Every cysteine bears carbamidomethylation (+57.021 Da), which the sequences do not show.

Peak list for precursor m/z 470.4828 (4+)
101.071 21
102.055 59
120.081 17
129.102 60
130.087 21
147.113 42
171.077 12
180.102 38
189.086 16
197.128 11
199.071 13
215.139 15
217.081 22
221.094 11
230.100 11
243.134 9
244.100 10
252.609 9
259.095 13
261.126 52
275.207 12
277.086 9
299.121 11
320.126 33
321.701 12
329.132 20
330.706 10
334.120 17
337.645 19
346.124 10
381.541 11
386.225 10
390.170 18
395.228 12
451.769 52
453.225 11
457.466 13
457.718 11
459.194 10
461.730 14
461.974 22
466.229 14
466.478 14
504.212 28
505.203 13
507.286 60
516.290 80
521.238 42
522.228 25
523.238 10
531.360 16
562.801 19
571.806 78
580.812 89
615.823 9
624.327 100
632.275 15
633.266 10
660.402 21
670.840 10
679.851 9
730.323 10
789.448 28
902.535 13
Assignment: IM[Oxidation]ENQSEELEEKQKK (99%)
Modified residues: oxidation on M2 | Elemental formula: C77H131N21O31S | Calculated monoisotopic mass: 1877.9041 Da | Precursor mass error: -1.0 ppm | Intensity explained: 71% | Backbone bonds with an ion: 12 of 14 | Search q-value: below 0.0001 | Precursor neutral mass: 1877.902 Da | Residues the ladder does not order: I1-M2, K12-Q13
Fragment matches:
101.071 21 imm. Q
102.055 59 imm. E
120.081 17 ?
129.102 60 y1-H2O
130.087 21 y1-NH3
147.113 42 y1
171.077 12 ?
180.102 38 ?
189.086 16 internal SE-CO
197.128 11 b2-CH4SO
199.071 13 internal SE-H2O
215.139 15 internal EL-CO
217.081 22 internal SE
221.094 11 ?
230.100 11 ?
243.134 9 internal EL
244.100 10 ?
252.609 9 ?
259.095 13 internal EE
261.126 52 b2
275.207 12 y2
277.086 9 internal M[Oxidation]E
299.121 11 ?
320.126 33 ?
321.701 12 y5-H2O++
329.132 20 ?
330.706 10 y5++
334.120 17 ?
337.645 19 ?
346.124 10 internal SEE
381.541 11 ?
386.225 10 y6-H2O++
390.170 18 b3
395.228 12 y6++
451.769 52 y7++
453.225 11 ?
457.466 13 ?
457.718 11 ?
459.194 10 ?
461.730 14 ?
461.974 22 ?
466.229 14 parent-NH3++++
466.478 14 parent-NH3++++ M+1
504.212 28 b4
505.203 13 ?
507.286 60 y8-H2O++
516.290 80 y8++
521.238 42 ?
522.228 25 ?
523.238 10 ?
531.360 16 y4
562.801 19 ?
571.806 78 y9-H2O++
580.812 89 y9++
615.823 9 ?
624.327 100 y10++
632.275 15 b5
633.266 10 ?
660.402 21 y5
670.840 10 ?
679.851 9 y11-NH3++
730.323 10 b12-NH3++
789.448 28 y6
902.535 13 y7

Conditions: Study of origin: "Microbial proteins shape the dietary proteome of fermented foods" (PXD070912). Sample conditions: material: tempeh; extract: SDS lysate, S-Trap tryptic peptides. Proteolysis: trypsin. Instrument = Orbitrap Exploris 480; fragmentation = HCD.